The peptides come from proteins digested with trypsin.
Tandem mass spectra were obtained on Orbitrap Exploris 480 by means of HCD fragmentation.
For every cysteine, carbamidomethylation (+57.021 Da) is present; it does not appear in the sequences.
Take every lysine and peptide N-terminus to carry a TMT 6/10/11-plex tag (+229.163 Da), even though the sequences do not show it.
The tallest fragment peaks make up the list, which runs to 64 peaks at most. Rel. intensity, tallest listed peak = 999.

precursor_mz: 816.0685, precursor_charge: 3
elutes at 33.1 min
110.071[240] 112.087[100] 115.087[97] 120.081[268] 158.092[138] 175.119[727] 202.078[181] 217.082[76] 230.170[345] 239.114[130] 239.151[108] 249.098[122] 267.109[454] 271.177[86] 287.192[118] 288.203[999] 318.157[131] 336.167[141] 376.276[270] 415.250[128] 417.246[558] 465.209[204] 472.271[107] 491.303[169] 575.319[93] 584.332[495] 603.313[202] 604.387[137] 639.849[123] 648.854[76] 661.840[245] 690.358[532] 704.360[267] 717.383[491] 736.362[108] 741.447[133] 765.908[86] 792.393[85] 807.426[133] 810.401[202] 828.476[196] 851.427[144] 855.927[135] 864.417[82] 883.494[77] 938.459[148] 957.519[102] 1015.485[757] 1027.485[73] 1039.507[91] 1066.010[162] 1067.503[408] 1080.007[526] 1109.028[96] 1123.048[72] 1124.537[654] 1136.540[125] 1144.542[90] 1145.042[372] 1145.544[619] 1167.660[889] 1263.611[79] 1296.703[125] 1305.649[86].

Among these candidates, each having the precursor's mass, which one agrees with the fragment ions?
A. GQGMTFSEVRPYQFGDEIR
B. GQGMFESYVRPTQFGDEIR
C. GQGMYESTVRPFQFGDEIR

A = GQGMTFSEVRPYQFGDEIR. Matched fragment ions of the b and y series: 21 for A, 13 for B and 13 for C.

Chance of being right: 0.99
Assigned peaks:
112.087: imm(R-NH3)
120.081: imm(F)
158.092: y1-NH3
175.119: y1
217.082: internal SE
230.170: tag ion
271.177: y2-NH3
287.192: b1
288.203: y2
415.250: b2
417.246: y3
472.271: b3
575.319: a4
603.313: b4
661.840: b10 2+
690.358: y11 2+
704.360: b5
736.362: y6
810.401: parent-NH3 3+
851.427: b6
855.927: b13 2+
864.417: y7
938.459: b7
1015.485: b16 2+
1027.485: y8
1039.507: a8
1067.503: b8
1080.007: b17 2+
1124.537: y9
1136.540: b18 2+
1263.611: y10-NH3
1305.649: b10-NH3